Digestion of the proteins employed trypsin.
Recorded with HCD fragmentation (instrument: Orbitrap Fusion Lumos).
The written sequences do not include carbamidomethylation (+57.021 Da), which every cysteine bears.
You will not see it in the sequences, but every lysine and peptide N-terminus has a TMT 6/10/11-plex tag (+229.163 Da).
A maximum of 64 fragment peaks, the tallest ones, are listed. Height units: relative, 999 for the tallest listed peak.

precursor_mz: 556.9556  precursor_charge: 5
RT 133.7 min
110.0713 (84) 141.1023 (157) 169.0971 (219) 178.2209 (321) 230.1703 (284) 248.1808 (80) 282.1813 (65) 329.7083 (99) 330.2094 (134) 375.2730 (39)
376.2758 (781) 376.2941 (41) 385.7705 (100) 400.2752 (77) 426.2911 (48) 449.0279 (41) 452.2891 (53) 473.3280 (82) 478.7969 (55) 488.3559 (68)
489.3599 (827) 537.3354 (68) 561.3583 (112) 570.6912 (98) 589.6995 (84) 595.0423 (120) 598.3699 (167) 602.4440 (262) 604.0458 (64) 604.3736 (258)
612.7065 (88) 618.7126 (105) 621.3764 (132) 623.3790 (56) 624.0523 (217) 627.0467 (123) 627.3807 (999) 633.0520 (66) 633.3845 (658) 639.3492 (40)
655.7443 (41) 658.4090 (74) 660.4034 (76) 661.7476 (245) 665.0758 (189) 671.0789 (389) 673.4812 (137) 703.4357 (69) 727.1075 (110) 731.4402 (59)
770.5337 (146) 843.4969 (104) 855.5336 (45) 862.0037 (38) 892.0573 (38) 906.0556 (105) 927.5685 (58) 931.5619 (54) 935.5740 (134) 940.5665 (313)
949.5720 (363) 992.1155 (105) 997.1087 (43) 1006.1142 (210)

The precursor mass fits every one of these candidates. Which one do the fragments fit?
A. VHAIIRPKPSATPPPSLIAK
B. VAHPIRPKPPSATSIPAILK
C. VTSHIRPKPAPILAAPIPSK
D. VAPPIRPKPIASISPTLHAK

B, peptide VAHPIRPKPPSATSIPAILK. Compare the matched b and y ions: 6 for A, 19 for B, 4 for C and 5 for D.

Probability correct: 0.99
Explained peaks:
- H immonium, 110.0713
- internal PA-CO, 141.1023
- internal PA, 169.0971
- tag ion, 230.1703
- internal IPA, 282.1813
- y1, 376.2758
- y5 2+, 385.7705
- b2, 400.2752
- b6 2+, 452.2891
- y2, 489.3599
- b3, 537.3354
- b12 3+, 570.6912
- y3, 602.4440
- b13 3+, 604.3736
- b14 3+, 633.3845
- b15 3+, 671.0789
- y4, 673.4812
- b16 3+, 703.4357
- b17 3+, 727.1075
- y5, 770.5337
- b12 2+, 855.5336
- b13 2+, 906.0556
- b14-H2O 2+, 940.5665
- b14 2+, 949.5720
- b15-H2O 2+, 997.1087
- b15 2+, 1006.1142